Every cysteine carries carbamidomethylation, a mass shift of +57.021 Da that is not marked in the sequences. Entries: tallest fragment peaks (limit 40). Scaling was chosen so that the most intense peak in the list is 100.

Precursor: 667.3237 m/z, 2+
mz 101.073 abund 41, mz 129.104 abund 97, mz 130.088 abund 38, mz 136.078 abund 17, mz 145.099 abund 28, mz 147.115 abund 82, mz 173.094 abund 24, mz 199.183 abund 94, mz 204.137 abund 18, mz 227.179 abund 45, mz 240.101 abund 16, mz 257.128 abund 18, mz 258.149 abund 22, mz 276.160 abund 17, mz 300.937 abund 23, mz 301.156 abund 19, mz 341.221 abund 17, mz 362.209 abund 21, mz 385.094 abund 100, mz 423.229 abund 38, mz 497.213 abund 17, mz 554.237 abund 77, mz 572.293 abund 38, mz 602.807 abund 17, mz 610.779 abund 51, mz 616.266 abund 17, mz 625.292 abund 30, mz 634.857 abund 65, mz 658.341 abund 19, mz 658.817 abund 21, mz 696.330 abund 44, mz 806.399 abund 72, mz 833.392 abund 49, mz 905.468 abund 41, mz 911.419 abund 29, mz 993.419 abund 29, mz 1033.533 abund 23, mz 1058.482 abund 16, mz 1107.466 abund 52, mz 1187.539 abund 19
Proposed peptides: {"LLNCHASDFEK": 0.99}
Modified residues: only the fixed ones
Chemical formula: C57H88N16O19S
Calculated mass: 1332.6132 Da
Explained intensity: 59%
Backbone bonds with an ion: 9 of 10
Neutral mass: 1332.633 Da
Residues whose order the peaks leave open: S7-D8
Peak assignments: 147.115 is y1, 276.160 is y2, 423.229 is y3, 625.292 is y5, 696.330 is y6, 833.392 is y7, 993.419 is y8, 497.213 is y8²⁺, 1107.466 is y9, 554.237 is y9²⁺, 610.779 is y10²⁺, 227.179 is b2, 341.221 is b3, 911.419 is b8, 1058.482 is b9, 1187.539 is b10, 129.104 is y1-H2O, 130.088 is y1-NH3, 258.149 is y2-H2O, 199.183 is a2, 658.817 is parent-NH3²⁺

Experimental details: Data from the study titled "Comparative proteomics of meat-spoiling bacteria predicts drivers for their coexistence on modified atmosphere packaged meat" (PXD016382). Sample details: material: bacterial cells; medium: meat simulation medium; time: exponential growth phase. The sample was digested using trypsin. Instrument: Q Exactive HF-X, HCD.